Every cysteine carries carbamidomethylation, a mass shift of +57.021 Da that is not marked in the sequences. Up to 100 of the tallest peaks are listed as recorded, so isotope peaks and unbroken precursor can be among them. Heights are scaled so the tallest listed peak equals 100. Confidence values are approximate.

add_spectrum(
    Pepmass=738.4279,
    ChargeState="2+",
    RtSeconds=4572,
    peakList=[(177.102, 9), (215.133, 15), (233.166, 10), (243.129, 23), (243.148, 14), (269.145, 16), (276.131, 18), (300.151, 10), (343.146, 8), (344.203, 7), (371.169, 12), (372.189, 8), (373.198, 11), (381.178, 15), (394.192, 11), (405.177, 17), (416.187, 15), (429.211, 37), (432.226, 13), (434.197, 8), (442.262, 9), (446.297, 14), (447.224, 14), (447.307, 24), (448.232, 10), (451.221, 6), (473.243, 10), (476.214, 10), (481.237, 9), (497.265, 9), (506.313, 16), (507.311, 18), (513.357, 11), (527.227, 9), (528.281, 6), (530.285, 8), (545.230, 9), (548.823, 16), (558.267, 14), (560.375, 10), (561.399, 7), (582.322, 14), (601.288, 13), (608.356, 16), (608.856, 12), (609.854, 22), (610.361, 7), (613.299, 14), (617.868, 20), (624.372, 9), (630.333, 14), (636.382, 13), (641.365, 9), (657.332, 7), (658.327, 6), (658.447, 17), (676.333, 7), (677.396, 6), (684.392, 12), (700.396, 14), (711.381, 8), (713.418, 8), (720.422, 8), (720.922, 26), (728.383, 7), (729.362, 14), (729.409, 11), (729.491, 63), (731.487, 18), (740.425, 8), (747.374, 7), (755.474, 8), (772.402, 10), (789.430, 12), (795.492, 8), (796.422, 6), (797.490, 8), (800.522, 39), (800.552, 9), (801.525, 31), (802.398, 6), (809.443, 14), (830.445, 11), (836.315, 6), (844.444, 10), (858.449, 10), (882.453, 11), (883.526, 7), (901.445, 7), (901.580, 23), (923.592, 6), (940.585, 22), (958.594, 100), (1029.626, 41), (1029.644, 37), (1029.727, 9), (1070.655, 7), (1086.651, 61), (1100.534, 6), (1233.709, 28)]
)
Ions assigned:
- y4, 446.297
- y6 +VI, 658.447
- y7 +A, 729.491
- y8 +A, 800.522
- y9 +T, 901.580
- y10 +G, 958.594
- y11 +A, 1029.626
- y12 +G, 1086.651
- y13 +F, 1233.709
- b2 +EI, 243.129
- b4 +FG, 447.224
- b7 +AGT, 676.333
- b8 +A, 747.374
- y10-H2O, 940.585
- y11-H2O 2+, 506.313
- y13-H2O 2+, 608.356
- b3-H2O, 372.189
- b4-H2O, 429.211
- b7-H2O, 658.327
- b8-H2O, 729.362
- p-H2O 2+, 729.409
- y13-H2O 2+ 13C, 608.856
- y8 13C, 801.525
Sequences that fit:
- EIFGAGTAAVISVIK	0.99
Modified residues: none
Theoretical neutral mass: 1474.8395 Da
Explained intensity: 41%
Bond coverage: 9 of 14
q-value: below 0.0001
Neutral mass: 1474.841 Da

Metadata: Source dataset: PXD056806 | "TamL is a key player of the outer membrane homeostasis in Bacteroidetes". The biological material was derived from Flavobacterium johnsoniae. Conditions of this sample: medium: CYE medium. The peptides come from proteins digested with trypsin. The measurements were made on timsTOF Pro.